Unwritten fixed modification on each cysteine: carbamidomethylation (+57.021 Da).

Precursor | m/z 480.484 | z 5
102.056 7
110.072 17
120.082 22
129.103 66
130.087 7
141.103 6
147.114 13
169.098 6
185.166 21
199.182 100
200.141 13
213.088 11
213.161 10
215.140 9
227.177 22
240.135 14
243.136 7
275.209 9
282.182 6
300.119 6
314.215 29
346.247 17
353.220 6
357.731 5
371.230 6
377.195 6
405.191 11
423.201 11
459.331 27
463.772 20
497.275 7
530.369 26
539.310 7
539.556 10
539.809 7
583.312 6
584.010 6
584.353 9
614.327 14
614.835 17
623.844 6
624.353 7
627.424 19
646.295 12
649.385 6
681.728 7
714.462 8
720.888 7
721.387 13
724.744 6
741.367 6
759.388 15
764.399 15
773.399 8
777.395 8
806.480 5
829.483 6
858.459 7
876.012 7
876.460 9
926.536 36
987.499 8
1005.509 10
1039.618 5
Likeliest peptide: LIEGVHPGSLVEKLPDSPALAKK (99%)
Modifications: none | Chemical formula: C109H184N28O32 | Protein's organism: Homo sapiens | Precursor neutral mass: 2397.384 Da | Order not fixed by the main ion series: G4-H6, P7-K13
Peak identities: Imm-E at 102.056 | Imm-H at 110.072 | y1-H2O at 129.103 | y1-NH3 at 130.087 | internal PA-CO at 141.103 | y1 at 147.114 | internal PA at 169.098 | internal LV-CO at 185.166 | a2 at 199.182 | internal AK at 200.141 | internal PD at 213.088 | internal LV at 213.161 | internal IE-CO at 215.140 | b2 at 227.177 | internal IE at 243.136 | y2 at 275.209 | internal PAL at 282.182 | internal PDS at 300.119 | y6++ at 314.215 | y3 at 346.247 | internal PALA at 353.220 | y7++ at 357.731 | internal EKL at 371.230 | internal EGVH at 423.201 | y4 at 459.331 | y9++ at 463.772 | y5 at 530.369 | internal PGSLVE at 583.312 | y17+++ at 584.010 | y6 at 627.424 | y20+++ at 681.728 | y21+++ at 724.744 | y8 at 829.483 | y9 at 926.536 | y10 at 1039.618

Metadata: Derived from Homo sapiens. The sample: extract: whole proteome; method: triplex SILAC (light/medium/heavy), basic reversed-phase fractionation, Q Exactive; silac mix: light DMSO, medium lenalidomide 1 uM, heavy lenalidomide 10 uM; fraction: 21. The sample was digested using trypsin. Fragmented by HCD.